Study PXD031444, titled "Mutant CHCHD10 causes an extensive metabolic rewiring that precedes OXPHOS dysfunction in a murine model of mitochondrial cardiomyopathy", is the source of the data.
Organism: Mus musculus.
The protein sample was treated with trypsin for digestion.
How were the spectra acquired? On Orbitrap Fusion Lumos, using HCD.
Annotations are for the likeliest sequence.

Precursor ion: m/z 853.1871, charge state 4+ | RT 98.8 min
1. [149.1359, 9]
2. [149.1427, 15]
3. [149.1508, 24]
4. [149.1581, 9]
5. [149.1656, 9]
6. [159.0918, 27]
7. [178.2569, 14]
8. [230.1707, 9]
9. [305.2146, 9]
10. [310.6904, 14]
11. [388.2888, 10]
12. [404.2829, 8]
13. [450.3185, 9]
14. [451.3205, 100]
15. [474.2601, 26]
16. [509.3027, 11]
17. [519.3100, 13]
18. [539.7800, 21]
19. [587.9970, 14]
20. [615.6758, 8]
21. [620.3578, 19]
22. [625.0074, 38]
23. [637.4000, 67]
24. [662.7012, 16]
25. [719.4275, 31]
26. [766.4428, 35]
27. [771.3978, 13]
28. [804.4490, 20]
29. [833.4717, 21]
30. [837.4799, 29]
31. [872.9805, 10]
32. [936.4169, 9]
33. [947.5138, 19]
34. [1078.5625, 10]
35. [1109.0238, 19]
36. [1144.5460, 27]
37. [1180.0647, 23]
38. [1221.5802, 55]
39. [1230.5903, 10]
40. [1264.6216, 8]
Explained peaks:
451.3205  y1
637.4000  y2
766.4428  y3
837.4799  y4
404.2829  b1
519.3100  b2
620.3578  b3
719.4275  b4
833.4717  b5
947.5138  b6
1078.5625  b7
1264.6216  b9
1109.0238  b18++
1144.5460  b19++
1180.0647  b20++
1230.5903  b21++
310.6904  y2-NH3++
1221.5802  b21-H2O++
159.0918  imm(W)
305.2146  tag ion
Best match: (tmtpro)-VDTVNNMADELINSGHSDAATIAEWK(tmtpro), 99%
Modifications: a TMTpro tag on the N-terminus and a TMTpro tag on K26 | Chemical formula: C134[13C]14H235N35[15N]4O50S | Monoisotopic mass: 3408.7117 Da | Precursor error: +2.2 ppm | Intensity explained: 65% | Bond coverage: 16 of 25 | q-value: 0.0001